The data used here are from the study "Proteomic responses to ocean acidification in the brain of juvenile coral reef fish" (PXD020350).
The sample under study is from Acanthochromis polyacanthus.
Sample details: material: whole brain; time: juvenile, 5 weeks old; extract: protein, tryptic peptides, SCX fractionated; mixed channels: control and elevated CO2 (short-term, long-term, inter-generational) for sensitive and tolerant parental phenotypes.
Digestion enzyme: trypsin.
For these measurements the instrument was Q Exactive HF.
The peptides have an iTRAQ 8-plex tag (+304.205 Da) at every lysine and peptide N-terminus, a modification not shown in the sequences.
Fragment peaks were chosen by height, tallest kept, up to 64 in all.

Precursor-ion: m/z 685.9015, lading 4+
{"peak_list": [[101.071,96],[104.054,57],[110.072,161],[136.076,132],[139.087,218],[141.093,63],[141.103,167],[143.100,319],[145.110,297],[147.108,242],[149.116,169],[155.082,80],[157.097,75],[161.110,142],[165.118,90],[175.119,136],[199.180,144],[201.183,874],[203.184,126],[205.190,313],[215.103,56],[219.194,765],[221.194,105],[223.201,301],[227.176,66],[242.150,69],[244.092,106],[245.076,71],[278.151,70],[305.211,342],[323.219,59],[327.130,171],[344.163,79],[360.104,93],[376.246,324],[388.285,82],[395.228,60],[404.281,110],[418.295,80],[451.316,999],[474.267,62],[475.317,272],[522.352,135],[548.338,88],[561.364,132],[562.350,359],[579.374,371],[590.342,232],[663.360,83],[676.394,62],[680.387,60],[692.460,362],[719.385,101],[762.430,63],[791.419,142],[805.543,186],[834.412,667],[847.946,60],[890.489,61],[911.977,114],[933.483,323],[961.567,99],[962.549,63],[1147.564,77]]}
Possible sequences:
1. AVDEDVVDKDQILLQK [0.99]
Modified residues: only the fixed ones
Elemental formula: C100[13C]21H206N29[15N]3O38
Precursor mass error: -0.6 ppm
Share of listed intensity explained: 45%
Backbone bonds with an ion: 13 of 15
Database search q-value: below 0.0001
Organism: Acanthochromis polyacanthus
Order taken from the database: V7-D8, K9-D10
Peak identities: 451.32 = y1, 834.41 = b5, 579.37 = y2, 692.46 = y3, 562.35 = a3, 305.21 = cleaved tag, 376.25 = b1, 933.48 = b6, 475.32 = b2, 590.34 = b3, 805.54 = y4, 791.42 = int. DKDQ, 561.36 = y2-H2O, 911.98 = b11^2, 719.39 = b4, 101.07 = Imm-Q, 360.10 = int. DED, 663.36 = int. DKD, 1147.56 = b8, 762.43 = int. VDKD, 676.39 = int. KDQ, 847.95 = b10^2